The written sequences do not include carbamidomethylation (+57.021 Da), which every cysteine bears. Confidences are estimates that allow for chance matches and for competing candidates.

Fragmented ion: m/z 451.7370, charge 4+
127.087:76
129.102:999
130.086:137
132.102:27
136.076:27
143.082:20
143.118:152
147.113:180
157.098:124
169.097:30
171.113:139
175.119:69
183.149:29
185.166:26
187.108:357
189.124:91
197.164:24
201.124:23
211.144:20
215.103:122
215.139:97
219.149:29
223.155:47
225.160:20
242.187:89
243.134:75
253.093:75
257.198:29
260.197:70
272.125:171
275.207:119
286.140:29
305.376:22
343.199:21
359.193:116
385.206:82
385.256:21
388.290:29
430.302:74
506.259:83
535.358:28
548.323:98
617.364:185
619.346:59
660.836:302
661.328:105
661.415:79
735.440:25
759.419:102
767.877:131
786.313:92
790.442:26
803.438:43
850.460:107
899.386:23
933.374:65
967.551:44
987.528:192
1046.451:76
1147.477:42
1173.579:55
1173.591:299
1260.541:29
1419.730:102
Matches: {"LGVDVFGEHDEAFLKK": "99%"}
PTMs: none | Formula: C83H126N20O25 | Calculated mass: 1802.9203 Da | Mass error: -0.8 ppm | Explained intensity: 53% | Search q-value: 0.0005 | Protein: NADP-dependent oxidoreductase domain-containing protein (BJF96_g7378, A0A2J8D0Q7) | Residues: 296-311 | Precursor neutral mass: 1802.919 Da | Stretches of unproven order: L1-G2, G7-E8, E11-A12
Ion assignments:
m/z 129.102: y1-H2O
m/z 660.836: y11²⁺
m/z 1173.591: y10
m/z 987.528: y8
m/z 147.113: y1
m/z 272.125: GVD internal
m/z 143.118: a2
m/z 171.113: b2
m/z 130.086: y1-NH3
m/z 767.877: y13²⁺
m/z 275.207: y2
m/z 850.460: y7
m/z 1419.730: y12
m/z 242.187: a3
m/z 385.206: b4
m/z 388.290: y3
m/z 257.198: y2-H2O
m/z 535.358: y4
m/z 735.440: y6

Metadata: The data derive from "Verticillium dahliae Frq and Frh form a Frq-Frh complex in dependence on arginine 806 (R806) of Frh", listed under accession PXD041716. The origin of the sample is Verticillium dahliae JR2. Conditions of this sample: strain: JR2; material: mycelium; medium: simulated xylem medium; time: 2 days; extract: GFP pull-down eluate. Peptides were generated by digestion with trypsin. The instrument was Q Exactive HF. Note that fragments of known charge are reported as if singly charged.